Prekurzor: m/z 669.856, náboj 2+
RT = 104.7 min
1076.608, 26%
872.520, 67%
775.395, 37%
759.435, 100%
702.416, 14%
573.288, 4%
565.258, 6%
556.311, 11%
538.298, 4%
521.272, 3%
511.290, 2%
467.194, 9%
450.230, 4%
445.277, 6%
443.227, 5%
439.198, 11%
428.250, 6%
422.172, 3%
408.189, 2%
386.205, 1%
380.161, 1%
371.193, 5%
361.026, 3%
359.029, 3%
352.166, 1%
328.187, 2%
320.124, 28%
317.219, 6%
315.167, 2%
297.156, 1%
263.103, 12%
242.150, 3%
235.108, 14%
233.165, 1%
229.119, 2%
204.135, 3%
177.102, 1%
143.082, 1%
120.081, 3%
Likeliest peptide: N[+0.9840]FGFIGGSLQIGK
ID confidence: secure
Mods: deamidation on N1
Elemental formula: C62H95N15O18
Monoisotopic mass: 1337.6980 Da
Intensity explained: 76%
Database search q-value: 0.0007
Protein match: Collagen alpha-6(VI) chain (COL6A6, A6NMZ7)
Species: Homo sapiens
Fragment ions:
1076.608, 26% <y11+>
872.520, 67% <y9+>
775.395, 37% <?>
759.435, 100% <y8+>
702.416, 14% <y7+>
573.288, 4% <?>
565.258, 6% <?>
556.311, 11% <?>
538.298, 4% <?>
521.272, 3% <?>
511.290, 2% <?>
467.194, 9% <b4+>
450.230, 4% <?>
445.277, 6% <y4+>
443.227, 5% <?>
439.198, 11% <a4+>
428.250, 6% <y4-NH3+>
422.172, 3% <?>
408.189, 2% <?>
386.205, 1% <int. GSLQ>
380.161, 1% <?>
371.193, 5% <?>
361.026, 3% <?>
359.029, 3% <?>
352.166, 1% <int. FGF>
328.187, 2% <?>
320.124, 28% <b3+>
317.219, 6% <y3+>
315.167, 2% <int. IGGS>
297.156, 1% <?>
263.103, 12% <b2+>
242.150, 3% <int. LQ>
235.108, 14% <a2+>
233.165, 1% <?>
229.119, 2% <?>
204.135, 3% <y2+>
177.102, 1% <?>
143.082, 1% <?>
120.081, 3% <Imm-F>

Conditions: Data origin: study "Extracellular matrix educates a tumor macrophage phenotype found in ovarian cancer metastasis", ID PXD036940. The biological material was derived from Homo sapiens. Decellularized tissue sections; ECM enriched, solubilized in 8 M urea, reduced, alkylated, Lys-C and trypsin digested; label-free nanoUPLC-MS/MS (Orbitrap), Mascot search. Conditions of this sample: clinical group: ovarian cancer metastasis; extract: ECM enrichment, urea solubilization, trypsin digest. Protease: trypsin. What were the spectra measured on? Q Exactive.